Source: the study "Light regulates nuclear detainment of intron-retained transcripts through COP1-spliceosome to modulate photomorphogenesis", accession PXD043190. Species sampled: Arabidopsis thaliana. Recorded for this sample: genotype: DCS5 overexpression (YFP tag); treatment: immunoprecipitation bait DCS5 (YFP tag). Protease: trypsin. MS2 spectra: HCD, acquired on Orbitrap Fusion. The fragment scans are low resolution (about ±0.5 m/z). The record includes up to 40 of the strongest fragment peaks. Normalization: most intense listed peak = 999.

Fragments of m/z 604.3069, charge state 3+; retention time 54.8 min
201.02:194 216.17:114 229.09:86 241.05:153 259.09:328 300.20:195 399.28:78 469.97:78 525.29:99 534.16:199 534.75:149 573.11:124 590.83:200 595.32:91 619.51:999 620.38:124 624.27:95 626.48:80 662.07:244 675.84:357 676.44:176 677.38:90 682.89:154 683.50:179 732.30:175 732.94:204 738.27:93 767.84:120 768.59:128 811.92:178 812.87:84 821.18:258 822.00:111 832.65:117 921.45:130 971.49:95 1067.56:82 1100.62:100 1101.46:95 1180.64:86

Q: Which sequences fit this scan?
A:
#1 AVEVSKEIDEHLLAEE [99%]

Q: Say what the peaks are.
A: 534.75 y9++, 821.18 y14++, 300.20 b3, 399.28 b4, 971.49 b9, 1100.62 b10, 619.51 b11++, 675.84 b12++, 732.30 b13++, 767.84 b14++, 832.65 b15++, 259.09 y2-H2O, 811.92 y14-H2O++

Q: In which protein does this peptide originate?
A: MLP-like protein 34 (MLP34, Q9SSK7), residues 301 to 316.